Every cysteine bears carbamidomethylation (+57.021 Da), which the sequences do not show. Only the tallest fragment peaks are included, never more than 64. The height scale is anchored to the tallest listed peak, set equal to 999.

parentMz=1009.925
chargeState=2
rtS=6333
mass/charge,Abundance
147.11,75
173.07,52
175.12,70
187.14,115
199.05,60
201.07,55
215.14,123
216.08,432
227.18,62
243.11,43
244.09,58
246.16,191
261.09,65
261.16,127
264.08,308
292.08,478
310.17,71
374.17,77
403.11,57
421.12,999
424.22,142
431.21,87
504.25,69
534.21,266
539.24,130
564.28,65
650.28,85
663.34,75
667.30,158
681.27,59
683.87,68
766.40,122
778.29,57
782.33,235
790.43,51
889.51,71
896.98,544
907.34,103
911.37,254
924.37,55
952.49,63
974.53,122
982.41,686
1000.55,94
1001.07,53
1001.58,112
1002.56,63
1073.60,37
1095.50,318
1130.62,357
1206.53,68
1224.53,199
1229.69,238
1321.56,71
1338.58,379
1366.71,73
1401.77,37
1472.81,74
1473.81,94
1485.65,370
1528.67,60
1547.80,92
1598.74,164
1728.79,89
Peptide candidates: {"CMELFNEIAEDQDNYK": 0.99}
Modified residues: only the fixed ones
Formula: C85H127N21O32S2
Neutral mass: 2017.835 Da
Identified fragments: 147.11 -> y1, 244.09 -> int. NE, 261.09 -> int. ME, 264.08 -> a2, 292.08 -> b2, 310.17 -> y2, 374.17 -> int. MEL, 403.11 -> b3-H2O, 421.12 -> b3, 424.22 -> y3, 504.25 -> int. ELFN, 534.21 -> b4, 539.24 -> y4, 650.28 -> y5-NH3, 667.30 -> y5, 681.27 -> b5, 778.29 -> b6-NH3, 782.33 -> y6, 911.37 -> y7, 924.37 -> b7, 982.41 -> y8, 1095.50 -> y9, 1206.53 -> y10-H2O, 1224.53 -> y10, 1321.56 -> y11-NH3, 1338.58 -> y11, 1485.65 -> y12, 1598.74 -> y13

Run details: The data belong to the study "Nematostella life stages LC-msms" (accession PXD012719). Organism(s): Nematostella vectensis. Proteins were subjected to digestion with trypsin. Spectra were recorded on Q Exactive using HCD fragmentation.